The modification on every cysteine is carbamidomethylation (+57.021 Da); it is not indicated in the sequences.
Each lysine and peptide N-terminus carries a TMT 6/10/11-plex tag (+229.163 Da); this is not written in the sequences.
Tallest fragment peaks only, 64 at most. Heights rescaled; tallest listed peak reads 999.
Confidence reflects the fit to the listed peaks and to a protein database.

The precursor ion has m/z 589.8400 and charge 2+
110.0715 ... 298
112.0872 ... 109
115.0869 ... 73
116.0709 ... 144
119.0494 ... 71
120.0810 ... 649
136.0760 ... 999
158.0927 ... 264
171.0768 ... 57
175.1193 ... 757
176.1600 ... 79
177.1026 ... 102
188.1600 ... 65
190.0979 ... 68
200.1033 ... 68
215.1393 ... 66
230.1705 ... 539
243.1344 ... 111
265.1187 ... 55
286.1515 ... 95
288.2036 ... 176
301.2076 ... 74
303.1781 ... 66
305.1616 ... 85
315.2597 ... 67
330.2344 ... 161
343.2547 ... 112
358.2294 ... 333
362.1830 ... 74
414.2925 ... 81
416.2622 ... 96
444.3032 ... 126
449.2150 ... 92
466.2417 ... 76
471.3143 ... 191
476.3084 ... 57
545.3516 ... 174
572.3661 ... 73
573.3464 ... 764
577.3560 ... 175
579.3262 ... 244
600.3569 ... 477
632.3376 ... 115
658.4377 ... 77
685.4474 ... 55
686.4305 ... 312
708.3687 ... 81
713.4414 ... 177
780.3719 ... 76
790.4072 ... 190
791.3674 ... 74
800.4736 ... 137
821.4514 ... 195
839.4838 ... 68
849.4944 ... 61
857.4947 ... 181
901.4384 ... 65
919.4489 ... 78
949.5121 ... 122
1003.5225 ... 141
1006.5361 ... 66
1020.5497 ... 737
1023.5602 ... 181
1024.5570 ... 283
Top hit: QLELSGFR - very high
Elemental formula: C50[13C]4H88N13[15N]O15
Intensity explained: 42%
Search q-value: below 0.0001
Source protein: Pyrroline-5-carboxylate reductase (P5cr-2, Q9VEJ3)
Position in protein: 244-251
Residues the ladder does not order: none
Peak annotations:
110.0715 ... 298 = ?
112.0872 ... 109 = immonium R-NH3
115.0869 ... 73 = ?
116.0709 ... 144 = ?
119.0494 ... 71 = ?
120.0810 ... 649 = immonium F
136.0760 ... 999 = ?
158.0927 ... 264 = y1-NH3
171.0768 ... 57 = ?
175.1193 ... 757 = y1
176.1600 ... 79 = ?
177.1026 ... 102 = ?
188.1600 ... 65 = ?
190.0979 ... 68 = ?
200.1033 ... 68 = ?
215.1393 ... 66 = ?
230.1705 ... 539 = tag ion
243.1344 ... 111 = ?
265.1187 ... 55 = ?
286.1515 ... 95 = ?
288.2036 ... 176 = ?
301.2076 ... 74 = ?
303.1781 ... 66 = ?
305.1616 ... 85 = y2-NH3
315.2597 ... 67 = ?
330.2344 ... 161 = a1
343.2547 ... 112 = ?
358.2294 ... 333 = b1
362.1830 ... 74 = y3-NH3
414.2925 ... 81 = ?
416.2622 ... 96 = ?
444.3032 ... 126 = ?
449.2150 ... 92 = y4-NH3
466.2417 ... 76 = y4
471.3143 ... 191 = b2
476.3084 ... 57 = ?
545.3516 ... 174 = ?
572.3661 ... 73 = a3
573.3464 ... 764 = ?
577.3560 ... 175 = ?
579.3262 ... 244 = y5
600.3569 ... 477 = b3
632.3376 ... 115 = ?
658.4377 ... 77 = ?
685.4474 ... 55 = a4
686.4305 ... 312 = ?
708.3687 ... 81 = y6
713.4414 ... 177 = b4
780.3719 ... 76 = ?
790.4072 ... 190 = ?
791.3674 ... 74 = ?
800.4736 ... 137 = b5
821.4514 ... 195 = y7
839.4838 ... 68 = b6-H2O
849.4944 ... 61 = ?
857.4947 ... 181 = b6
901.4384 ... 65 = ?
919.4489 ... 78 = ?
949.5121 ... 122 = ?
1003.5225 ... 141 = ?
1006.5361 ... 66 = ?
1020.5497 ... 737 = ?
1023.5602 ... 181 = ?
1024.5570 ... 283 = ?

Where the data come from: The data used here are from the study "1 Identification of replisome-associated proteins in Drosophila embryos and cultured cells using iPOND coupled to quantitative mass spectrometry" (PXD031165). Taxonomy: Drosophila melanogaster. The digestion used trypsin. Fragmentation = HCD.